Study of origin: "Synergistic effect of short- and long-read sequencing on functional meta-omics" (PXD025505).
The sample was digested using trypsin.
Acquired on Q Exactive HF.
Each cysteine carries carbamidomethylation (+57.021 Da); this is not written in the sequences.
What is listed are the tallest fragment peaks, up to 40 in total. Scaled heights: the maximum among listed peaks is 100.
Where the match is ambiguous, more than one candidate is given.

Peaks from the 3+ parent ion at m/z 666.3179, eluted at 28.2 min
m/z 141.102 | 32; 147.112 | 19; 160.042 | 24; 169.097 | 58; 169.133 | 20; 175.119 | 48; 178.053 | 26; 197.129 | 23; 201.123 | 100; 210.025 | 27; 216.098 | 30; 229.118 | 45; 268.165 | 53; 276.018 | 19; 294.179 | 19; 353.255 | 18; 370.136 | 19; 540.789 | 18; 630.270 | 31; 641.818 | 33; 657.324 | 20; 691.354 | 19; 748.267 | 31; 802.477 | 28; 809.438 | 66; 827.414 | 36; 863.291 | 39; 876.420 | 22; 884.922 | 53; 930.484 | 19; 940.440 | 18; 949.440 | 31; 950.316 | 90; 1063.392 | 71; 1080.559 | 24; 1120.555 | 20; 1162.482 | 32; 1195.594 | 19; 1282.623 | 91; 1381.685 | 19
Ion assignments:
175.119  y1+
802.477  y6+
1080.559  y8+
540.789  y8++
1195.594  y9+
1282.623  y10+
641.818  y10++
1381.685  y11+
691.354  y11++
827.414  y14++
884.922  y15++
949.440  y16++
229.118  b2+
876.420  y15-NH3++
940.440  y16-H2O++
201.123  a2+
216.098  internal-NT
ID: VEDGNTVSDYDKEEIKR, 99%
Elemental formula: C83H133N23O34
Backbone bonds with an ion: 9 of 16
Neutral mass: 1995.932 Da
Residues the ladder does not order: G4-T6, Y10-D11, K12-K16